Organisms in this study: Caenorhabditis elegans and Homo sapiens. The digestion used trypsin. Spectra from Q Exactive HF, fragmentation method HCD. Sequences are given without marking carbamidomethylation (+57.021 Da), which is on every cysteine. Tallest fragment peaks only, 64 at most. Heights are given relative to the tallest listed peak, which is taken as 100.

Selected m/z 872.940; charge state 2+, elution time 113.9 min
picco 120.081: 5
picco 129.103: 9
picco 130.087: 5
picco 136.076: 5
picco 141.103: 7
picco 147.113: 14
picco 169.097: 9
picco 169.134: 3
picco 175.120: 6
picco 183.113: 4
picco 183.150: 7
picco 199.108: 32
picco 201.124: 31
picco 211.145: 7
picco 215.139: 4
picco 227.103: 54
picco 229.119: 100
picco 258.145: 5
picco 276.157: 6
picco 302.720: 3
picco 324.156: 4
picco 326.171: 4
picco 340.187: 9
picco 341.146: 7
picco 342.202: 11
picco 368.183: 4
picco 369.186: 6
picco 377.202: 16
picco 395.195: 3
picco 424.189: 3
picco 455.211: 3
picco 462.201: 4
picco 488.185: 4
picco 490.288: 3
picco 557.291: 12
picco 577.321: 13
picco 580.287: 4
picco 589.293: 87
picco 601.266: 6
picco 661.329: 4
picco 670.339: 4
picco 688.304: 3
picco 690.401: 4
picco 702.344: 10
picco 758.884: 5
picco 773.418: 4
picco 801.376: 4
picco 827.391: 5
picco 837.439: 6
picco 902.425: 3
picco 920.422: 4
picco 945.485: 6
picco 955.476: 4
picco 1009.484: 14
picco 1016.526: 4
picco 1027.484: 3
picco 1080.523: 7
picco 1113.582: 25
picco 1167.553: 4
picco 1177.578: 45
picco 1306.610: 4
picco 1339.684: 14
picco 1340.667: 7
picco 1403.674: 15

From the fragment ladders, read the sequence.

Precursor neutral mass is 1743.865 Da (m/z 872.940, charge state 2+).

y ions read from the C-terminal end; the starting point is water plus a proton (19.018):
y1 147.113: +128.095 = K
y2 276.157: +129.044 = E
y3 377.202: +101.045 = T
y4 490.288: +113.086 = L/I
y5 577.321: +87.033 = S
y6 690.401: +113.080 = L/I
y7 837.439: +147.038 = M(+15.99)
y9 1009.484: +172.045 = a gap (could be D + G, in either order)
y10 1080.523: +71.039 = A
y11 1177.578: +97.055 = P
y12 1306.610: +129.032 = E
y13 1403.674: +97.064 = P
From the final y ion to the whole peptide (MH+): 341.20 = a gap (residues unknown)

b fragments, read from the N-terminus, starting with one proton (1.007):
b2 229.119: +228.112 = a gap (could be D + L/I, or E + V, or M + P, in either order)
b3 342.202: +113.083 = L/I

Sequence with mass gaps: [228.112 Da]LPEPA[172.045 Da]M(+15.99)LSLTEK. I and L are not distinguished.

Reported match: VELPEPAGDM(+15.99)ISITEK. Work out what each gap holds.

228.112 = VE (calculated 228.111)
172.045 = GD (calculated 172.048)
Its calculated mass is 1743.860 Da, and the precursor gives 1743.865.

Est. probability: 0.99
Ions assigned: 129.103 (y1-H2O) | 130.087 (y1-NH3) | 141.103 (PA-CO internal) | 147.113 (y1) | 169.097 (PA internal) | 183.150 (LP-CO internal) | 199.108 (PE-CO internal) | 201.124 (a2) | 211.145 (LP internal) | 215.139 (IT internal) | 227.103 (PE internal) | 229.119 (b2) | 258.145 (y2-H2O) | 276.157 (y2) | 324.156 (PEP internal) | 340.187 (ELP internal) | 341.146 (PAGD internal) | 342.202 (b3) | 377.202 (y3) | 395.195 (PEPA internal) | 488.185 (PAGDM(+15.99) internal) | 490.288 (y4) | 557.291 (y11-CH4SO²⁺) | 577.321 (y5) | 580.287 (y11-H2O²⁺) | 589.293 (y11²⁺) | 601.266 (PAGDM(+15.99)I internal) | 670.339 (y13-CH4SO²⁺) | 690.401 (y6) | 702.344 (y13²⁺) | 758.884 (y14²⁺) | 837.439 (y7) | 945.485 (y9-CH4SO) | 1009.484 (y9) | 1016.526 (y10-CH4SO) | 1080.523 (y10) | 1113.582 (y11-CH4SO) | 1177.578 (y11) | 1306.610 (y12) | 1339.684 (y13-CH4SO) | 1403.674 (y13)